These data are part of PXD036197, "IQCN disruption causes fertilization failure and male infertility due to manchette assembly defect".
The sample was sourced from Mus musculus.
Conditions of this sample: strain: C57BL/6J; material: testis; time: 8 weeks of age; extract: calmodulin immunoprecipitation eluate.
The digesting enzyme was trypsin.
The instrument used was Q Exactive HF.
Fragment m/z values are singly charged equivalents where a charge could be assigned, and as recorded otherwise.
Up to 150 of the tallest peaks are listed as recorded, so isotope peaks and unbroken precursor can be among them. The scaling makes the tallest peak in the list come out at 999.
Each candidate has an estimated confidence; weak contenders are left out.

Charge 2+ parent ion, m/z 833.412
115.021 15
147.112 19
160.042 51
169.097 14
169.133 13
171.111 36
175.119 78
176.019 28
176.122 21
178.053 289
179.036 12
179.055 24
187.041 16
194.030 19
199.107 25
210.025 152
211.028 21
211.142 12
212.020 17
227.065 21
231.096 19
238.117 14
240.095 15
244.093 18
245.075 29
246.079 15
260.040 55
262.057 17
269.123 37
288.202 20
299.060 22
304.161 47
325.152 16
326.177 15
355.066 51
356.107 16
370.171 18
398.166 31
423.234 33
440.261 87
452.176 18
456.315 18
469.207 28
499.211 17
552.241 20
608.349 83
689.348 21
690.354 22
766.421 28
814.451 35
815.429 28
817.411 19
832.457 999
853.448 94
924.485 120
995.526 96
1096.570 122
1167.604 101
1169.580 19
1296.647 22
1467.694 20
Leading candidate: TPGNQ[Deamidated]ATAASGTPAPPAR
Reliability: 0.98
Modified residues: deamidation on Q5
Elemental formula: C69H112N22O26
Monoisotopic mass: 1664.8118 Da
Backbone bonds with an ion: 11 of 17
From protein: Y-box-binding protein 2 (Ybx2, Q9Z2C8)
Location: 67-84
Organism: Mus musculus
Observed mass: 1664.809 Da
Fragment assignments:
- internal PA, 169.097
- a_2, 171.111
- y_1, 175.119
- y_1 isotope, 176.122
- b_2, 199.107
- b_3-H2O, 238.117
- internal NQ[Deamidated], 244.093
- internal PGN, 269.123
- y_3-NH3, 326.177
- b_4, 370.171
- internal PGNQ[Deamidated], 398.166
- y_4-NH3, 423.234
- y_4, 440.261
- b_5, 499.211
- b_6-H2O, 552.241
- y_6, 608.349
- y_8, 766.421
- y_9, 853.448
- y_10, 924.485
- y_11, 995.526
- y_12, 1096.570
- y_13, 1167.604
- y_14, 1296.647